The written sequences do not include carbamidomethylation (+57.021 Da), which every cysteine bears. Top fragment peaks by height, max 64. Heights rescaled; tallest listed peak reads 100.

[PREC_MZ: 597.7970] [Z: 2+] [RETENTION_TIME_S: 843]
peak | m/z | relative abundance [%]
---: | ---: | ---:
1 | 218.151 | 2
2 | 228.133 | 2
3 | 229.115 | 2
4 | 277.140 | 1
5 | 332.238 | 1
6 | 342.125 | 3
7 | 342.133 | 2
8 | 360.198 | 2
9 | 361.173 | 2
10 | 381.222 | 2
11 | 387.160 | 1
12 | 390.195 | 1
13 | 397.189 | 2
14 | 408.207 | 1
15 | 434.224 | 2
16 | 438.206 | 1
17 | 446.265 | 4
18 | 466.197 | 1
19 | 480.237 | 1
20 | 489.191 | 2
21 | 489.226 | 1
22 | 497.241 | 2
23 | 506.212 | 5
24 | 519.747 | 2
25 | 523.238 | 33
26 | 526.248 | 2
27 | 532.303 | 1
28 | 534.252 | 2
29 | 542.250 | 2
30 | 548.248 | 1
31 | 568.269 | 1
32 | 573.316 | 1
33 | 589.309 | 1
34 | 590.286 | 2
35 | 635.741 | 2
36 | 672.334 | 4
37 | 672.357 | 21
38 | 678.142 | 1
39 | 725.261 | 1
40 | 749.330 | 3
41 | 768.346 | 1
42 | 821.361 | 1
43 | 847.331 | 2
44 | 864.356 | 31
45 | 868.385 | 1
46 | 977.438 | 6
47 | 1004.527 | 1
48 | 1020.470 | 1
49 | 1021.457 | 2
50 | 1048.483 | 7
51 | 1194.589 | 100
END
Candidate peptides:
1. RHNDPEDLAK - firm
Modified residues: none
Formula: C49H79N17O18
Monoisotopic mass: 1193.5789 Da
Explained intensity: 81%
Bond coverage: 7 of 9
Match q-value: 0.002
Protein: Serine palmitoyltransferase (spt, A0A0H3C7E9)
Organism: Caulobacter vibrioides
Observed mass: 1193.579 Da
Termini: one end was not made by the enzyme
Peak identities:
  1194.59 p
  523.24 b4
  864.36 b7
  672.36 y6
  1048.48 b9
  977.44 b8
  506.21 b4-NH3
  446.27 y4
  749.33 b6
  847.33 b7-NH3
  218.15 y2
  526.25 internal PEDLA
  519.75 y9++
  1021.46 y9-NH3
  1020.47 y9-H2O
  390.20 b3-H2O
  408.21 b3
  489.23 b8++
  277.14 b2-NH3

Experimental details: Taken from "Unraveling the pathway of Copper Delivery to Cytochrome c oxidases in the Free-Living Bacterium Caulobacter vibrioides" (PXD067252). Organism(s): Caulobacter vibrioides NA1000. Conditions of this sample: strain: NA1000; material: whole cells. Enzyme used for proteolysis: trypsin. Spectra from timsTOF Pro.